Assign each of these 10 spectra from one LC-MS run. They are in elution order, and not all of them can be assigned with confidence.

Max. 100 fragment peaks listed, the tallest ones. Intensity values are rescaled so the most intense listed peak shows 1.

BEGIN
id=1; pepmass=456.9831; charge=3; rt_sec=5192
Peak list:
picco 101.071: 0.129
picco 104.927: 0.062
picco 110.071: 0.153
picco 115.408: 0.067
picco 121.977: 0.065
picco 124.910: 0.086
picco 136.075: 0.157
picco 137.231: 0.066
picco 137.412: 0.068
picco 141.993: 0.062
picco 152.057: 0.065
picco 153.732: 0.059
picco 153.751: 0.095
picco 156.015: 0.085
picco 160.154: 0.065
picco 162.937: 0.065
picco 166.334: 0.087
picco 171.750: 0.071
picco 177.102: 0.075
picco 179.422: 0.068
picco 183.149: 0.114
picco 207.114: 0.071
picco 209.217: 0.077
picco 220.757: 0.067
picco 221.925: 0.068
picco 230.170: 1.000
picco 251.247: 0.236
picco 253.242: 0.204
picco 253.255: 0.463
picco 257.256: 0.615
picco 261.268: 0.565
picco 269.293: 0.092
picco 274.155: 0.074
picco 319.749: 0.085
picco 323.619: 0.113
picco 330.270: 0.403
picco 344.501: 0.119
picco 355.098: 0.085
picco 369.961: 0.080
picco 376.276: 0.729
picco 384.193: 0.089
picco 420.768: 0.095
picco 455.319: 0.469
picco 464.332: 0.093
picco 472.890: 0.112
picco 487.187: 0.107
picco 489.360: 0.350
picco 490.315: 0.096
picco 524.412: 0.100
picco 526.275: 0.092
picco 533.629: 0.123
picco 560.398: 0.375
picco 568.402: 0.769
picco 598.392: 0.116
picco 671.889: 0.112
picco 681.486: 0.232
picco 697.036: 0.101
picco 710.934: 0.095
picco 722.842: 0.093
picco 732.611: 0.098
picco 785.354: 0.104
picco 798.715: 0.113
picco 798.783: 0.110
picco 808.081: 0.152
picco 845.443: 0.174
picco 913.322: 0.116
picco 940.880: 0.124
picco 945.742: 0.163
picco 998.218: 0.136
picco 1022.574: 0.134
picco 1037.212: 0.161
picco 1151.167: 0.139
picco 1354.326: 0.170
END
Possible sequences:
- K[TMT6plex]PLLQAIK[TMT6plex] (prob. 0.90)
Error: +0.3 ppm
Bonds covered: 6 of 7
Matched peaks:
mz,ion
101.071,imm(Q)
230.170,cleaved tag
330.270,a1
376.276,y1
455.319,b2
489.360,y2
560.398,y3
568.402,b3
681.486,b4

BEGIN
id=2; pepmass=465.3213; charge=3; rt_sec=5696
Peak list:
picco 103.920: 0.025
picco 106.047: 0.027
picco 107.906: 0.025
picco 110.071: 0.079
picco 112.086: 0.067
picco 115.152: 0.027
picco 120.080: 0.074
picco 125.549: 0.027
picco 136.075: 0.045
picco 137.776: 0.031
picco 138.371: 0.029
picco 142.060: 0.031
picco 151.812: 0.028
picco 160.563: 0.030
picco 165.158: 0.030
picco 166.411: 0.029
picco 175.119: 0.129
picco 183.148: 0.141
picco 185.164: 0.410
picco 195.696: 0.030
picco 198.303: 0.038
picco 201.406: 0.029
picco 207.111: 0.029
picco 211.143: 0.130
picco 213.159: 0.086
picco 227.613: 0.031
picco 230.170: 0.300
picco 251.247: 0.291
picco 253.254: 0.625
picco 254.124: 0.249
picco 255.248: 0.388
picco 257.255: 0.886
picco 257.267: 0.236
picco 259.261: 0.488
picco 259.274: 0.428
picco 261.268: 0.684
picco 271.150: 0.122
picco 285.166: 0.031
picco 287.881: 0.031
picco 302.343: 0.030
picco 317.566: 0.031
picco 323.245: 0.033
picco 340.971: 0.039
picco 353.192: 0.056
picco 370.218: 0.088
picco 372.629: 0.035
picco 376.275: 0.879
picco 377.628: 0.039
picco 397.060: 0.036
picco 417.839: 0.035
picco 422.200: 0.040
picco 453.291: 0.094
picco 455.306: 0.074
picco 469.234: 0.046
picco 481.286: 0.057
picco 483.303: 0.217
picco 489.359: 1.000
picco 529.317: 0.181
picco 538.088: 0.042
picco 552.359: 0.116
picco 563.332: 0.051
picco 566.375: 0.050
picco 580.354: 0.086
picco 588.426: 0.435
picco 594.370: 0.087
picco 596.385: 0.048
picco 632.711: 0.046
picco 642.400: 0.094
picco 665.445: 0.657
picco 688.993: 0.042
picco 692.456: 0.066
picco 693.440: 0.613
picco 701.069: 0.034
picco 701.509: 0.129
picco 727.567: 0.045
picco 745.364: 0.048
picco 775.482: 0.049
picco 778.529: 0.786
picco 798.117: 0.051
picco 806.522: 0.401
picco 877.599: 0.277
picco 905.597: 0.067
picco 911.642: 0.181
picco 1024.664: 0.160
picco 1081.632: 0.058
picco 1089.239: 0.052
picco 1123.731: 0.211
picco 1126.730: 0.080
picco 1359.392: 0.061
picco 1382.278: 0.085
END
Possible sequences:
- IVNRPLLVLK[TMT6plex] (prob. 0.99)
Error: +2.7 ppm
Bonds covered: 7 of 9
Matched peaks:
mz,ion
112.086,imm(R-NH3)
185.164,a2
213.159,b2
230.170,cleaved tag
370.218,internal VNR
376.275,y1
455.306,a4
481.286,internal NRPL
483.303,b4
489.359,y2
552.359,a5
563.332,b5-NH3
580.354,b5
588.426,y3
665.445,a6
693.440,b6
701.509,y4
778.529,a7
806.522,b7
877.599,a8
905.597,b8
911.642,y6

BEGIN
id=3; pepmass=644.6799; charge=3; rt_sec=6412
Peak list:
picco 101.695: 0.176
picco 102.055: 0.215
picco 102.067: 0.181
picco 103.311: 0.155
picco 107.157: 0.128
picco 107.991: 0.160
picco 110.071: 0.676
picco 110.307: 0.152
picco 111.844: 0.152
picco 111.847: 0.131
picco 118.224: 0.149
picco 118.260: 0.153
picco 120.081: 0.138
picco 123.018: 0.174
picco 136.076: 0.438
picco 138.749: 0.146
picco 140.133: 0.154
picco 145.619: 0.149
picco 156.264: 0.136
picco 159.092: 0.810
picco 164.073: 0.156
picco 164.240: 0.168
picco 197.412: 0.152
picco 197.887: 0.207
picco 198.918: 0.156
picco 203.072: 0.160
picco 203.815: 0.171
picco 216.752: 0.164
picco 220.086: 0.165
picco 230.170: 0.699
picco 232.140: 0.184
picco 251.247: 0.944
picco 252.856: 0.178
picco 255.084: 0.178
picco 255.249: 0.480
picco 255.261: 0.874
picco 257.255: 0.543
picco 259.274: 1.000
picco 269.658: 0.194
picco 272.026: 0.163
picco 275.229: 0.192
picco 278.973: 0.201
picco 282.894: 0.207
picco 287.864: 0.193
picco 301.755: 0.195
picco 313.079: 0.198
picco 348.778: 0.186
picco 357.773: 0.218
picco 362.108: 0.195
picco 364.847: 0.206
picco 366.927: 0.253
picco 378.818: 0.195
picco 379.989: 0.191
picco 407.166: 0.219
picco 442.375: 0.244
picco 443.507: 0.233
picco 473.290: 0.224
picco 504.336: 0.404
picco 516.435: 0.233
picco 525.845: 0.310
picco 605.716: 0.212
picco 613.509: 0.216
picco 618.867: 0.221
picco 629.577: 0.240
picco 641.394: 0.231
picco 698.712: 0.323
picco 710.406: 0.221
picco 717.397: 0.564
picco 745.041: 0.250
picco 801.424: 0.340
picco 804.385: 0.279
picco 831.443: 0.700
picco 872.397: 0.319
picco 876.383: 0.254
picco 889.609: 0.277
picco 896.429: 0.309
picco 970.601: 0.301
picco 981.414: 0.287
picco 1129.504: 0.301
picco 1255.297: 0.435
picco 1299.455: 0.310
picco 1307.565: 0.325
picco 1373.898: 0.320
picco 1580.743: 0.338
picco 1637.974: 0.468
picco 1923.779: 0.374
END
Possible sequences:
- [TMT6plex]-SLSAENWLC[Carbamidomethyl]HQK[TMT6plex] selected as M+1 (prob. 0.65)
Matched peaks:
mz,ion
102.055,imm(E)
110.071,imm(H)
159.092,imm(W)
230.170,cleaved tag
504.336,y2
641.394,y3
717.397,b5
801.424,y4
831.443,b6

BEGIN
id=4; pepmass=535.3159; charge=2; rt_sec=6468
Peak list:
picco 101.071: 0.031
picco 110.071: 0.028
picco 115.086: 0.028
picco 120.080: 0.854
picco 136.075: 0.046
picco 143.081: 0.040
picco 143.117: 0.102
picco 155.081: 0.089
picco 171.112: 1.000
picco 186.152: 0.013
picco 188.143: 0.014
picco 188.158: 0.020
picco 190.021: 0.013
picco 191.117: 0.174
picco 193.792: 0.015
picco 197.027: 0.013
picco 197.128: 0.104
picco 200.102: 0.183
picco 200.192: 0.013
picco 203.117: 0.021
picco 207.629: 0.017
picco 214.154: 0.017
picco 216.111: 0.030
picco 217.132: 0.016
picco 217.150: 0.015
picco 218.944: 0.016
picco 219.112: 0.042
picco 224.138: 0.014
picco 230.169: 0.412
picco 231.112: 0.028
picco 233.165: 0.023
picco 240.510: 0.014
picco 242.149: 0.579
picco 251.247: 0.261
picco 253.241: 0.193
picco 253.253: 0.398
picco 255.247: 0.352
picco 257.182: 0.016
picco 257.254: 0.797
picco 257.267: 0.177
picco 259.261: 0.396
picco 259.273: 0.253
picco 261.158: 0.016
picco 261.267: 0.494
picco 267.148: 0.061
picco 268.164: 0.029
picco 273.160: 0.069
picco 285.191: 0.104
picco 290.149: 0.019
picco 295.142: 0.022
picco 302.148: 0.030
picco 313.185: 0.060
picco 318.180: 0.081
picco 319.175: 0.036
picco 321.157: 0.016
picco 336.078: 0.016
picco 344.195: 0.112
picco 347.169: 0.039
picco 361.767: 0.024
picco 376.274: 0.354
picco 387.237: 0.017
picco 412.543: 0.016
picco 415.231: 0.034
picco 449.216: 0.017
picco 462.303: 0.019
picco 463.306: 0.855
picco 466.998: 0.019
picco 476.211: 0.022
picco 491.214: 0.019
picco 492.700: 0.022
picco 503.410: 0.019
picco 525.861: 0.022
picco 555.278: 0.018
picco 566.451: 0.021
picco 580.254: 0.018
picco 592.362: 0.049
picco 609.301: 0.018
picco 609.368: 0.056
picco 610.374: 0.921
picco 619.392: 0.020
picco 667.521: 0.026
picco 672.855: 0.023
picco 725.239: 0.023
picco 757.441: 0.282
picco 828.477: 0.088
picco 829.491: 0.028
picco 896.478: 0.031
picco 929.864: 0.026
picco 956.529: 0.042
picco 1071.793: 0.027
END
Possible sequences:
- LGAAFFSK[TMT6plex] (prob. 0.99)
Error: +0.2 ppm
Bonds covered: 7 of 7
Matched peaks:
mz,ion
115.086,internal AA-CO
120.080,imm(F)
143.081,internal AA
143.117,a2
171.112,b2
191.117,internal AF-CO
200.102,internal GAA
214.154,a3
219.112,internal AF
224.138,b3-H2O
230.169,cleaved tag
242.149,b3
267.148,internal FF-CO
285.191,a4
290.149,internal AAF
295.142,internal FF
313.185,b4
347.169,internal GAAF
376.274,y1
463.306,y2
592.362,y3-H2O
610.374,y3
757.441,y4
828.477,y5
956.529,y7

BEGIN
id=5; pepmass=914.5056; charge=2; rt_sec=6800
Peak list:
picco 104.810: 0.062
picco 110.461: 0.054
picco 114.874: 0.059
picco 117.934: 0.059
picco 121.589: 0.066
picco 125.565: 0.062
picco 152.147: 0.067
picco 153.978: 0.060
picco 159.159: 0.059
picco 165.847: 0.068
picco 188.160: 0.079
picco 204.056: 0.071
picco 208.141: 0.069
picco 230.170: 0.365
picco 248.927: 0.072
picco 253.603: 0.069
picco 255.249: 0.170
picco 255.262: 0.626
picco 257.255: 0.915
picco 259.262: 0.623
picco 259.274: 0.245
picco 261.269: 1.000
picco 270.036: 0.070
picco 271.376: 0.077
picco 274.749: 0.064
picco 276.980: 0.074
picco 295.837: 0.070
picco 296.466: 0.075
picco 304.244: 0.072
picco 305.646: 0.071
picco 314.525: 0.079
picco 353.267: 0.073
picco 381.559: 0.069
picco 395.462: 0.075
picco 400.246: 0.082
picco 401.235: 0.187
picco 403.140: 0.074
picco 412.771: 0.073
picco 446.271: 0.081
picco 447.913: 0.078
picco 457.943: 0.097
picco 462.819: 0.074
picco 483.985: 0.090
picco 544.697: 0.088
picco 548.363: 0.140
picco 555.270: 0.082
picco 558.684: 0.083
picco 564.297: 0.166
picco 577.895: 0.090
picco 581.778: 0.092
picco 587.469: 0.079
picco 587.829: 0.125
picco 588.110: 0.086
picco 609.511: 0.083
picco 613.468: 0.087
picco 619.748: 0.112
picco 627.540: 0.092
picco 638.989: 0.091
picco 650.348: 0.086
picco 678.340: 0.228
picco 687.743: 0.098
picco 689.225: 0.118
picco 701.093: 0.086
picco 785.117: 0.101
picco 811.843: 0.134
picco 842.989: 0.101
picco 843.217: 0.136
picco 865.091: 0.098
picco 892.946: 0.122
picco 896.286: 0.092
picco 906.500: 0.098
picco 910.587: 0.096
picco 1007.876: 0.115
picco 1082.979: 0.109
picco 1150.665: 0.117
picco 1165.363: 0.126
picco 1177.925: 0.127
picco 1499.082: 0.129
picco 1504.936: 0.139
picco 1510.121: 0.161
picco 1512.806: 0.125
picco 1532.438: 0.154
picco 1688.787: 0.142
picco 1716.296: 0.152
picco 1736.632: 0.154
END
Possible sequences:
- [TMT6plex]-GGGYNPSTGIFTAK[TMT6plex] (prob. 0.60)
Matched peaks:
mz,ion
230.170,cleaved tag
401.235,b3
548.363,y3
564.297,b4
650.348,a5
678.340,b5
1150.665,y9

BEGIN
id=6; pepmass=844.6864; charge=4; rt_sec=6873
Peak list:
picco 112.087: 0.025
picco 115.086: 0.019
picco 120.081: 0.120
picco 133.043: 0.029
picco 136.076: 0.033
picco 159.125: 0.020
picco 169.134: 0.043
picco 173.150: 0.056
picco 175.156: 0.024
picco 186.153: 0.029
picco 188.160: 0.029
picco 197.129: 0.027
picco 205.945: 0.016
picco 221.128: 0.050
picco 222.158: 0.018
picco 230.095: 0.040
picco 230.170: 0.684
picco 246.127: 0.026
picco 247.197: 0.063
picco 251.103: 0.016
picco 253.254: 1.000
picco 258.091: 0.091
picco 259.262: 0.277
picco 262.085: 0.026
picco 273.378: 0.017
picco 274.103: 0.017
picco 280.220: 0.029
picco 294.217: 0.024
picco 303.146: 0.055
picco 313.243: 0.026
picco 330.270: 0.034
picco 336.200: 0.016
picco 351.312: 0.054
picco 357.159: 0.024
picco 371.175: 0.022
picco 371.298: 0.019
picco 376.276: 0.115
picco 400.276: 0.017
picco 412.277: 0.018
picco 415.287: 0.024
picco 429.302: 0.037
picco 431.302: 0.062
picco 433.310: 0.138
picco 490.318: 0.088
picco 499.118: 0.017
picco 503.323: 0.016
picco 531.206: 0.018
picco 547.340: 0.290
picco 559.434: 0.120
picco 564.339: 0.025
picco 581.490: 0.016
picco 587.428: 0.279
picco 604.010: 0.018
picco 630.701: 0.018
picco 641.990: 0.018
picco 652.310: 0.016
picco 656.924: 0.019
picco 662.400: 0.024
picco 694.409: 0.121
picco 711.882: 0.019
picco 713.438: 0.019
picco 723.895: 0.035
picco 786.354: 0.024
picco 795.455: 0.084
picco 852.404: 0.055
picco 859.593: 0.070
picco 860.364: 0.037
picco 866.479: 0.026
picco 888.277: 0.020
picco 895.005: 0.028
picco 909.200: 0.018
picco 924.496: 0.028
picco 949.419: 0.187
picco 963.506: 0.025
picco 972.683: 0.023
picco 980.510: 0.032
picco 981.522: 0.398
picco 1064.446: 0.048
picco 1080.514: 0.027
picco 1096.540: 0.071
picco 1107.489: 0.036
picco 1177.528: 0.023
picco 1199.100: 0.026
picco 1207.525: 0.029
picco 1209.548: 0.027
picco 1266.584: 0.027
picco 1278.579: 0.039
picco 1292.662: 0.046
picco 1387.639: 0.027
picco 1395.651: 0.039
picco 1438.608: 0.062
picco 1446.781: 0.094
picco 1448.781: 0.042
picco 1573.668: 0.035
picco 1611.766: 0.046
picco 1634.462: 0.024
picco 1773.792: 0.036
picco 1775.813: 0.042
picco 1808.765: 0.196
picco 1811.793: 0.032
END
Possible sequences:
- [TMT6plex]-K[TMT6plex]PC[Carbamidomethyl]IC[Carbamidomethyl]TLDYRPVC[Carbamidomethyl]GTN[Deamidated]GETFGNK[TMT6plex] (prob. 0.90)
Error: +4.0 ppm
Bonds covered: 10 of 22
Matched peaks:
mz,ion
112.087,imm(R-NH3)
120.081,imm(F)
133.043,imm(C(cam))
136.076,imm(Y)
230.170,cleaved tag
274.103,internal GTN[Deamidated]
294.217,b1 2+
357.159,internal PVC[Carbamidomethyl]
371.175,internal PC[Carbamidomethyl]I
376.276,y1
490.318,y2
531.206,internal PC[Carbamidomethyl]IC[Carbamidomethyl]
547.340,y3
559.434,a1
587.428,b1
694.409,y4
723.895,b8 2+
795.455,y5
924.496,y6
963.506,y7-H2O
981.522,y7
1096.540,y8
1446.781,b8

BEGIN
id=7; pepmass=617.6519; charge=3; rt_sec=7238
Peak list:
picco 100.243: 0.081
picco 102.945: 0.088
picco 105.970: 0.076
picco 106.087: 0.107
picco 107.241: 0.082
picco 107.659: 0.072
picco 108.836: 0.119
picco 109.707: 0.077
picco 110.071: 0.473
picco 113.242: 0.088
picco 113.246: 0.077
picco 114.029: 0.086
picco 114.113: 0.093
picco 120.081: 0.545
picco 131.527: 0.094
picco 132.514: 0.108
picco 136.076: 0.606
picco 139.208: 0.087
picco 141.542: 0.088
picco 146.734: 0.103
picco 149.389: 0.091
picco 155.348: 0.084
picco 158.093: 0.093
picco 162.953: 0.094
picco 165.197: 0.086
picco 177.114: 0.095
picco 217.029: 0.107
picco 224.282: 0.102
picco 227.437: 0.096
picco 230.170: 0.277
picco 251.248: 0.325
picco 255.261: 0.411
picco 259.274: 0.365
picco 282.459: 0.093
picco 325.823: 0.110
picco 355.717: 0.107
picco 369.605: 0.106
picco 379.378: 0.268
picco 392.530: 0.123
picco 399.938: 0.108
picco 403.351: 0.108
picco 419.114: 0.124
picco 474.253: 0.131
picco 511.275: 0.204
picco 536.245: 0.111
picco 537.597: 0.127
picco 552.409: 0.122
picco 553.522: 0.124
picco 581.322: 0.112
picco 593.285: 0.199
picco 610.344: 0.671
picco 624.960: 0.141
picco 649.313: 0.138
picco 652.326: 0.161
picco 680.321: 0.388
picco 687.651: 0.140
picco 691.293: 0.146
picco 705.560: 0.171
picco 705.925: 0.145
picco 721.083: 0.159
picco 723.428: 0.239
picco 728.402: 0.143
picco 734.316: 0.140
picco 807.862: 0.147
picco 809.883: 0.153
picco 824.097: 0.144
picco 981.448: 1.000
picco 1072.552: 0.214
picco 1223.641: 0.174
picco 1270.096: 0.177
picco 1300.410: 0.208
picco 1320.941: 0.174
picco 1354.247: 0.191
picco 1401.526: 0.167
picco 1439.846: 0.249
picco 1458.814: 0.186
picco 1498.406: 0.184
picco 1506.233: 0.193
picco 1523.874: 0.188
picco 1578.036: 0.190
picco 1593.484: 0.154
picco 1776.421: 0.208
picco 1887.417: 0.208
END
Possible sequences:
- RTFMGSVSDFIVQHAR (prob. 0.90)
Error: +4.4 ppm
Bonds covered: 7 of 15
Matched peaks:
mz,ion
110.071,imm(H)
120.081,imm(F)
158.093,y1-NH3
511.275,y4
593.285,b5
610.344,y5
652.326,a6
680.321,b6
723.428,y6
981.448,b9
1072.552,y9

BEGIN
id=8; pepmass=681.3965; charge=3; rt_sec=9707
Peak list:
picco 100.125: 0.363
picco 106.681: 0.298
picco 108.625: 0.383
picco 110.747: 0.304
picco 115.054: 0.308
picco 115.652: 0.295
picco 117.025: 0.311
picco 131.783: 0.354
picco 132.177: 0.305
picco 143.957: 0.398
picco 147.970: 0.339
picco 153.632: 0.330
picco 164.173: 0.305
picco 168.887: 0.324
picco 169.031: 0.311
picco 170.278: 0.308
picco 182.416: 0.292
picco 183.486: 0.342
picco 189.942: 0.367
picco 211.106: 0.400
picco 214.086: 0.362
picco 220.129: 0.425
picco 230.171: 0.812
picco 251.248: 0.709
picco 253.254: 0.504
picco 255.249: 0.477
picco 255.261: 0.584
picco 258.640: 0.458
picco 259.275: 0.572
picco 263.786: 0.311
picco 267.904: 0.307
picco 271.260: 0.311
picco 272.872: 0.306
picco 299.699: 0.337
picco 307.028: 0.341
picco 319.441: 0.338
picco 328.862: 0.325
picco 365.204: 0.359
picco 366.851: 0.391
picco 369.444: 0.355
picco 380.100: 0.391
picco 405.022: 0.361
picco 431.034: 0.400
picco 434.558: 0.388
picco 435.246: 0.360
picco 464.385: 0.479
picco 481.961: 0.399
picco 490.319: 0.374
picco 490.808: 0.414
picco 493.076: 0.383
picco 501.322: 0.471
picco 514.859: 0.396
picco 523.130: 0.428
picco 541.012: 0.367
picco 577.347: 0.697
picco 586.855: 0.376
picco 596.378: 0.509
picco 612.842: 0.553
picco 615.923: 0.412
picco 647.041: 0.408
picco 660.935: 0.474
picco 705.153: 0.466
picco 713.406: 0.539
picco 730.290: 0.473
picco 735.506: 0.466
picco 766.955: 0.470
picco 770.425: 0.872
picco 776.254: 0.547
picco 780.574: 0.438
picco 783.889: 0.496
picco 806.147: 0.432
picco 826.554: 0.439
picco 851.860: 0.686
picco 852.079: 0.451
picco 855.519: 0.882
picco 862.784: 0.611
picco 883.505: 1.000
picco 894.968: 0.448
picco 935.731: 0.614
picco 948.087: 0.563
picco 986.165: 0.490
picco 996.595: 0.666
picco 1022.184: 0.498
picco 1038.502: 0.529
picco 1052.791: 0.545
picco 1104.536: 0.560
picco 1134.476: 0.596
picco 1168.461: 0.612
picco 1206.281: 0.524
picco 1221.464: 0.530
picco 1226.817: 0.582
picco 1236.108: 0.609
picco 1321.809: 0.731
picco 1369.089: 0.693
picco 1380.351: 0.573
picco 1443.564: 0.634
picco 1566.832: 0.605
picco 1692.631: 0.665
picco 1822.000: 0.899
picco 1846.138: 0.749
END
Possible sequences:
- [TMT6plex]-GLTPN[Deamidated]GLLPMGALSGGK[TMT6plex] (prob. 0.70)
Matched peaks:
mz,ion
230.171,cleaved tag
490.319,y3
501.322,b3
577.347,y4
713.406,b5
770.425,b6
855.519,a7
883.505,b7
996.595,b8

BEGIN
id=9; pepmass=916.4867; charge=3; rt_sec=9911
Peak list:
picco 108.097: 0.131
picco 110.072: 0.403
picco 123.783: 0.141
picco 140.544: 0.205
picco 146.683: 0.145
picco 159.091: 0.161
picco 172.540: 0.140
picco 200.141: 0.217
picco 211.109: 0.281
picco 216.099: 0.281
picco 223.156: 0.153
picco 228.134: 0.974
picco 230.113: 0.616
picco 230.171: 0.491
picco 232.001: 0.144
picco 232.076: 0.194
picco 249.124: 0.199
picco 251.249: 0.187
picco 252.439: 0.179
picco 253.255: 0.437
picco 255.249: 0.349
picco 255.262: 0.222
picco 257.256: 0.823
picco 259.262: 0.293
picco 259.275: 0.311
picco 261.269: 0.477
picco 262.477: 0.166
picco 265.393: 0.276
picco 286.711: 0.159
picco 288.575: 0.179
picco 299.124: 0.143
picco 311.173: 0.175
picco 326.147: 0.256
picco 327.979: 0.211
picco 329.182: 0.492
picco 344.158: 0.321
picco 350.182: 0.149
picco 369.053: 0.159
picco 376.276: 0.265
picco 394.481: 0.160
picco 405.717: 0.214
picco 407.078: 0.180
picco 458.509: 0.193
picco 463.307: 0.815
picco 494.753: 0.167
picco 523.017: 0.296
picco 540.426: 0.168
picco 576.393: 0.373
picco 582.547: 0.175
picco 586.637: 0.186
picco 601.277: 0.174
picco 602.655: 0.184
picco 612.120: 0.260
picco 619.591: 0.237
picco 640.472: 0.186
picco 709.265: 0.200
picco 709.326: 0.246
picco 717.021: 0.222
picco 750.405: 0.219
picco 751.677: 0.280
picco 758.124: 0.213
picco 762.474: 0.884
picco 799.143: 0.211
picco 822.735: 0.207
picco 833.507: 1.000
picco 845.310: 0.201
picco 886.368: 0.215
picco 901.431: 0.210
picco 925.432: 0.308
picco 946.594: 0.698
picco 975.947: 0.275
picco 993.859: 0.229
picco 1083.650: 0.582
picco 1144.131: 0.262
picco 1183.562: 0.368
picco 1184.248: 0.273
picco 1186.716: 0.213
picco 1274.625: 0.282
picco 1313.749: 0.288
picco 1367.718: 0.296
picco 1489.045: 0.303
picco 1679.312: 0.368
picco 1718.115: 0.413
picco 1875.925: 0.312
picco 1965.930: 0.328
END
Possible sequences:
- INTQVIAC[Carbamidomethyl]SVDSQFTHLAWISK[TMT6plex] (prob. 0.90)
Error: +2.5 ppm
Bonds covered: 9 of 21
Matched peaks:
mz,ion
110.072,imm(H)
159.091,imm(W)
200.141,a2
211.109,b2-NH3
228.134,b2
230.171,cleaved tag
311.173,b3-H2O
326.147,internal NTQ-H2O
329.182,b3
344.158,internal NTQ
376.276,y1
463.307,y2
576.393,y3
762.474,y4
833.507,y5
901.431,b16 2+
946.594,y6
1083.650,y7
1313.749,y9-H2O

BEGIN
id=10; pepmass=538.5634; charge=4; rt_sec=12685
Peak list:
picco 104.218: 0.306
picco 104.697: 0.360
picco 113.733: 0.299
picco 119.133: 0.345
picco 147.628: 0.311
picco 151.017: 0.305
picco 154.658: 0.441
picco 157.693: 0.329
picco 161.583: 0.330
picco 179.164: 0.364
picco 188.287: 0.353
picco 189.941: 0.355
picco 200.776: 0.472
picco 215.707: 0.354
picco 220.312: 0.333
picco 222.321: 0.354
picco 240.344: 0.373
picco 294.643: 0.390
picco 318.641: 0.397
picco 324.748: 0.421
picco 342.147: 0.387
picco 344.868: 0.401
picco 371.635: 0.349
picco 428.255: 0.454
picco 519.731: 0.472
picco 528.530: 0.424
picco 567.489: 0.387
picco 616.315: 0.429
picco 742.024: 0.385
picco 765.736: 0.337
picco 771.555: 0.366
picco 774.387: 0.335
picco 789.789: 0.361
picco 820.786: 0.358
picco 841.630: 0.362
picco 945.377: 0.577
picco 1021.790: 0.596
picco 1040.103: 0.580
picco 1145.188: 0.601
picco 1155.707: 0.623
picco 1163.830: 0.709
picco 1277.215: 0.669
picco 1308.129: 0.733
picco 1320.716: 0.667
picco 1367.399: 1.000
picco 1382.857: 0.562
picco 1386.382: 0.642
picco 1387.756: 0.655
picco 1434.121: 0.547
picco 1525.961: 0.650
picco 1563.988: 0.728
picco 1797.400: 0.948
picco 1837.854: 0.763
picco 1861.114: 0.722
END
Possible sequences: not identified

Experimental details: Sample organism: Mytilus galloprovincialis. Mediterranean mussels were challenged with waterborne Vibrio splendidus for 24 hours and hemolymph proteomes were compared with unchallenged controls. Hemocytes and serum were analysed separately, each as a TMT 10-plex of 5 control and 5 infected pools, fractionated into 8 high-pH fractions. Experimental condition: run type: fraction series; material: hemocytes; tmt mix: 5 control and 5 Vibrio splendidus infected pools; fraction: high pH fraction 7. Enzyme used for proteolysis: trypsin. These spectra were measured on LTQ Orbitrap Elite.